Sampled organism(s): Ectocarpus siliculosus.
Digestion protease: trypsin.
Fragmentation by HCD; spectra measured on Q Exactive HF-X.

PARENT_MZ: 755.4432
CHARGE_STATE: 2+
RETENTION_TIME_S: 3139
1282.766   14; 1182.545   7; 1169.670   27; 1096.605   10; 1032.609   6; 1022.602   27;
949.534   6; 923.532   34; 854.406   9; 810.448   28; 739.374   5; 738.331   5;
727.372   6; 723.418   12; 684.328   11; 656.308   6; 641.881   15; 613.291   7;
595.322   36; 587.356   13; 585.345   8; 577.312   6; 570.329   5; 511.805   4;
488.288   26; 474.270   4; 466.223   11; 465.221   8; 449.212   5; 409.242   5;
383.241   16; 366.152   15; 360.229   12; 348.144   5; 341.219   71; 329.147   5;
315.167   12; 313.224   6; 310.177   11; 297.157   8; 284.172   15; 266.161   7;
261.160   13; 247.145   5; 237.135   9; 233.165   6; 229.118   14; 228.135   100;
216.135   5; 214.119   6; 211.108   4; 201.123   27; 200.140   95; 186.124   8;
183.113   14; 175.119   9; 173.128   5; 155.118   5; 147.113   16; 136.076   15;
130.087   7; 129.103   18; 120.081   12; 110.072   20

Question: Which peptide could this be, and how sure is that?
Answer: NILFVISKPDVHK - confident

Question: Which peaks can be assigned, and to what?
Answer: 228.135 b2, 200.140 a2, 341.219 b3, 595.322 y5, 923.532 y8, 810.448 y7, 1169.670 y10, 201.123 internal IS, 1022.602 y9, 488.288 b4, 110.072 immonium H, 129.103 y1-H2O, 147.113 y1, 383.241 y3, 641.881 y11^2+, 284.172 y2, 183.113 internal IS-H2O, 1282.766 y11, 261.160 internal LF, 587.356 b5, 723.418 y6, 120.081 immonium F, 360.229 internal LFV, 237.135 internal VH, 585.345 y10^2+, 130.087 y1-NH3, 266.161 y2-H2O, 313.224 a3, 233.165 internal LF-CO, 577.312 y5-H2O, 247.145 internal FV, 570.329 b5-NH3, 449.212 internal PDVH, 173.128 internal IS-CO, 216.135 internal SK, 211.108 b2-NH3, 511.805 y9^2+